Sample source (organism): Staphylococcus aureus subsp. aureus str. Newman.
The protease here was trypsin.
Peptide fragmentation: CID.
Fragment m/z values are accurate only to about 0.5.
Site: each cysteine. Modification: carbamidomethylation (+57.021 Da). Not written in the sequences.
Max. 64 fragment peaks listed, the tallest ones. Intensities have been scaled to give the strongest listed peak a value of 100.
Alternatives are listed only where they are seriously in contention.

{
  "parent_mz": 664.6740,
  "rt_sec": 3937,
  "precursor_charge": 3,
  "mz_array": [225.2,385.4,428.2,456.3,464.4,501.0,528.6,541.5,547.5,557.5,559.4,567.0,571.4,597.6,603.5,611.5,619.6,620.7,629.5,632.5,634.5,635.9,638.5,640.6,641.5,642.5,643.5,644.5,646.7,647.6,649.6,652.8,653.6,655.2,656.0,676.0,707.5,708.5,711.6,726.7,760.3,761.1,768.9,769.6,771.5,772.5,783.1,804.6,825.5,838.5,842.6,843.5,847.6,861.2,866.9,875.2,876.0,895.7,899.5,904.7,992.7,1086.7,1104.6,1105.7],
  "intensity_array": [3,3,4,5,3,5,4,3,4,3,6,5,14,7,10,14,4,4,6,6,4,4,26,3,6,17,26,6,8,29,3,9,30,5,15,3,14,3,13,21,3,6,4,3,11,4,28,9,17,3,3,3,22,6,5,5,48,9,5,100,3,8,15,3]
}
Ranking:
1. AINEIR(+10.01)PGMTGAEADAISR(+10.01) 99%
Modifications: a heavy SILAC label on R6 and a heavy SILAC label on R19
Formula: C69[13C]12H138N18[15N]8O29S
Share of listed intensity explained: 54%
Bonds covered: 13 of 18
Measured neutral mass: 1991.000 Da
Residues the ladder does not order: A1-N3, P7-M9, S18-R19
Interpreted peaks: 385.4 (y3), 428.2 (b4), 456.3 (y4), 501.0 (y10(2+)), 541.5 (b5), 547.5 (b10(2+)), 571.4 (y5), 611.5 (b12(2+)), 642.5 (y6), 643.5 (y13(2+)), 676.0 (b13(2+)), 707.5 (b6), 708.5 (b6+i), 711.6 (b14(2+)), 726.7 (y14(2+)), 768.9 (b15(2+)), 771.5 (y7), 772.5 (y7+i), 783.1 (y15(2+)), 804.6 (b16(2+) or b7), 825.5 (y8-17), 842.6 (y8), 847.6 (y16(2+)), 861.2 (b17(2+)), 895.7 (b18-18(2+) or y17-18(2+)), 899.5 (y9), 904.7 (y17(2+) or b18(2+)), 992.7 (b9)